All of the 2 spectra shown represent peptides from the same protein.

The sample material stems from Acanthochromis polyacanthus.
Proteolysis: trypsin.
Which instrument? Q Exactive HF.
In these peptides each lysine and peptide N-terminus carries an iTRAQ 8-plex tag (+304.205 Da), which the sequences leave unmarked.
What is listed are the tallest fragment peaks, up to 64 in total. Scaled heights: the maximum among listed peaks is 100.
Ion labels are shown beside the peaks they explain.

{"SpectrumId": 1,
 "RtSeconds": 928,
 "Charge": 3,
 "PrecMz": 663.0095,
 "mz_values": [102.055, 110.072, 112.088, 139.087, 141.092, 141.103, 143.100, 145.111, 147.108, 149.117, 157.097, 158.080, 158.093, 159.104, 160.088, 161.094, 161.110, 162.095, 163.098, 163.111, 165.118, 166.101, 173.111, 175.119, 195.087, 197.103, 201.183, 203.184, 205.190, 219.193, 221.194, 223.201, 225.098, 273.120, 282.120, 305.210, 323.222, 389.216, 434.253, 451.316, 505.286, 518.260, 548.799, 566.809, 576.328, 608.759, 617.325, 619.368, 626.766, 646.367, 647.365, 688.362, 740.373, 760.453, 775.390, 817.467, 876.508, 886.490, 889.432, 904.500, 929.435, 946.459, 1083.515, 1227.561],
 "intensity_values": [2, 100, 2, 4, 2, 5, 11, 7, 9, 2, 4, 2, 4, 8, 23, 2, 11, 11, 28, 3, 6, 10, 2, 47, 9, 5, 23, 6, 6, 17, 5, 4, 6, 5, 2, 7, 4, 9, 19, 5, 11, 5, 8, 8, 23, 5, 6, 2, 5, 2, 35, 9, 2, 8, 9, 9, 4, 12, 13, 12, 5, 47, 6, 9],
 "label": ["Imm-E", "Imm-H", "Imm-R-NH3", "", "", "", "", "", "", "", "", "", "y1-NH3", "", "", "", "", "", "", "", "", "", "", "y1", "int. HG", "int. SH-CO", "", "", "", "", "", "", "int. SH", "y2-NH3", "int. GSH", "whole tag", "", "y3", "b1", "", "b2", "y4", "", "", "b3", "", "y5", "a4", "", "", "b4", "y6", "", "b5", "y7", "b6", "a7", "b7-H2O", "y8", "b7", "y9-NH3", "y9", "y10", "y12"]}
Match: EAAALGSHGNSAVEVDR
Confidence: 99%

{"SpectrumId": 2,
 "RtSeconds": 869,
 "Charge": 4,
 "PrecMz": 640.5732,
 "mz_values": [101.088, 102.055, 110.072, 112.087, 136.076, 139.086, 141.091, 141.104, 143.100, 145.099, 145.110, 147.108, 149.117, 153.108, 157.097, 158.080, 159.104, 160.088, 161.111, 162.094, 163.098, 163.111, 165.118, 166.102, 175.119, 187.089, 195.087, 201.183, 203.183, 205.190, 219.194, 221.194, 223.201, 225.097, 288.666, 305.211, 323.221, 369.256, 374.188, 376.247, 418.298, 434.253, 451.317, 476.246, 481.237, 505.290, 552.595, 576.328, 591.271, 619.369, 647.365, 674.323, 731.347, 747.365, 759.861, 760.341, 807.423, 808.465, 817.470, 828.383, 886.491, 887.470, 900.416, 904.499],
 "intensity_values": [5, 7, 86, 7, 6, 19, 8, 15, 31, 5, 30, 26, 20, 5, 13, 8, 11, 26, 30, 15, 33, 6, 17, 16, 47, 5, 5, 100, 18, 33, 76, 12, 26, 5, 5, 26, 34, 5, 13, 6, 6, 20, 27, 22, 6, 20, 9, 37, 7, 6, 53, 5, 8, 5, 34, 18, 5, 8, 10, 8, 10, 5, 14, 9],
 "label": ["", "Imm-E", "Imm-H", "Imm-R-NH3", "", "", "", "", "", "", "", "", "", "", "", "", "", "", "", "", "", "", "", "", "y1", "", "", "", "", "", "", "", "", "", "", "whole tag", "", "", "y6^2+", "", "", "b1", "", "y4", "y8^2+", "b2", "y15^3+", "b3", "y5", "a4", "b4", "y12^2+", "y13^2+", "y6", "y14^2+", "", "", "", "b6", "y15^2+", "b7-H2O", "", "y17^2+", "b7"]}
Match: EAAALGSHGNSAVEVDRDTAER
Confidence: 99%

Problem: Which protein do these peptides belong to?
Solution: V-type proton ATPase subunit G (A0A3Q1H497).

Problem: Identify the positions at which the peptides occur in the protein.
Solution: EAAALGSHGNSAVEVDR (59-75), EAAALGSHGNSAVEVDRDTAER (59-80).

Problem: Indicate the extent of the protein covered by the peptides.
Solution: The sequence coverage is 22 of 118 residues, equal to 19%.